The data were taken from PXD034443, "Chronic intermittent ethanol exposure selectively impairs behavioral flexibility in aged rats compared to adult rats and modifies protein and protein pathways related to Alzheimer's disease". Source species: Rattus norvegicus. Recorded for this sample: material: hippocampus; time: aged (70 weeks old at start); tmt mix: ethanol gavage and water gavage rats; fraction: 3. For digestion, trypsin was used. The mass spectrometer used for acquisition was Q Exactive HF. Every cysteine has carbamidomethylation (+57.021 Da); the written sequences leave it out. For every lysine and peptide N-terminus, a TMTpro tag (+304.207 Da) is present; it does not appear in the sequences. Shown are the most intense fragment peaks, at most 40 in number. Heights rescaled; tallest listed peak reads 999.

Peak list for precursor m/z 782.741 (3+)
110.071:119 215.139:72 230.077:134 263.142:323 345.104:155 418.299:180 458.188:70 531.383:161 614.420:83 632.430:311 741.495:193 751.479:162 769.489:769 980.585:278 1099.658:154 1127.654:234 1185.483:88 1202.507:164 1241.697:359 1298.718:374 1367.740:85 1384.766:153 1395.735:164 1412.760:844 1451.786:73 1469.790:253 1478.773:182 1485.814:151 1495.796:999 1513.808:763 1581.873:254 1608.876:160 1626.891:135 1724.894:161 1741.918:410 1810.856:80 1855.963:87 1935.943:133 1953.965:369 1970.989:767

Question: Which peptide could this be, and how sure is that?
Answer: IITHPNFNGNTLDNDIML, very high, 99%

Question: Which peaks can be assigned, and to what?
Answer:
immonium H 110.071
internal IT 215.139
internal DN 230.077
y2 263.142
internal DND 345.104
b1 418.299
internal LDND 458.188
b2 531.383
b3-H2O 614.420
b3 632.430
a4 741.495
b4-H2O 751.479
b4 769.489
b6 980.585
a7 1099.658
b7 1127.654
b8 1241.697
b9 1298.718
a10 1384.766
b10-NH3 1395.735
b10 1412.760
a11 1485.814
b11-H2O 1495.796
b11 1513.808
b12-H2O 1608.876
b12 1626.891
b13-NH3 1724.894
b13 1741.918
b14 1855.963
b15-NH3 1953.965
b15 1970.989

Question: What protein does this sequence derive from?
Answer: Trypsin (P00761, Sus scrofa), residues 78 to 95.

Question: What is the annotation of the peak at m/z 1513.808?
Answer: m/z 1513.808 is identified as b11, representing the first 11 residues (IITHPNFNGNT), charge 1+.